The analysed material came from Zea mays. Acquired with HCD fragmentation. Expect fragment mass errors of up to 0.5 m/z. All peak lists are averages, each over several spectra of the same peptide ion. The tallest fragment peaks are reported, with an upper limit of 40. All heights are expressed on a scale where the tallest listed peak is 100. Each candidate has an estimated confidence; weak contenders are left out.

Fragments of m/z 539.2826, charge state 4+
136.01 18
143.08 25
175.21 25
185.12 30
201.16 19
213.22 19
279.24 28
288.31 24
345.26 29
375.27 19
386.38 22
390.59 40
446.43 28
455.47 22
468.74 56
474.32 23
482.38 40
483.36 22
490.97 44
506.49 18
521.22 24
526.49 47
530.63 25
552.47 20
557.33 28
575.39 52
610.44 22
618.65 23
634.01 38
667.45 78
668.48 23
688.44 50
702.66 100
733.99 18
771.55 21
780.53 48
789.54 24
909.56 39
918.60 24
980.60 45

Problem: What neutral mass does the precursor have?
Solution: 2153.101 Da [(m/z − 1.00728) × 4].

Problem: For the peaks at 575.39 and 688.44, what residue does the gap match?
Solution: The two peaks differ by 113.05; this matches leucine or isoleucine (L/I), residue mass 113.08.

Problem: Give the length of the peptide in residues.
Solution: Residue count: 20.

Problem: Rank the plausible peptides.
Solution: RAM(ox)VTLTENAAAELGQHGIR
Assignment confidence: firm

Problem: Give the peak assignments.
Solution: 667.45 is y6; 575.39 is b5; 688.44 is b6; 780.53 is y7; 526.49 is y10++; 980.60 is y9; 490.97 is y9++; 482.38 is y4; 909.56 is y8; 345.26 is y3; 557.33 is b5-H2O; 175.21 is y1; 789.54 is b7; 288.31 is y2; 918.60 is b8; 668.48 is y6 13C; 474.32 is b4; 455.47 is y8++; 610.44 is y5; 771.55 is b7-H2O; 552.47 is b10++; 375.27 is b3; 733.99 is y14++

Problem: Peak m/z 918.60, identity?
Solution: It is b8 at m/z 918.60: the first 8 residues (RAMVTLTE), charge 1+.

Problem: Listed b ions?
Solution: b3, b4, b5, b6, b7, b8 and b10.

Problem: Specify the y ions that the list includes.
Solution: y1, y2, y3, y4, y5, y6, y7, y8, y9, y10 and y14.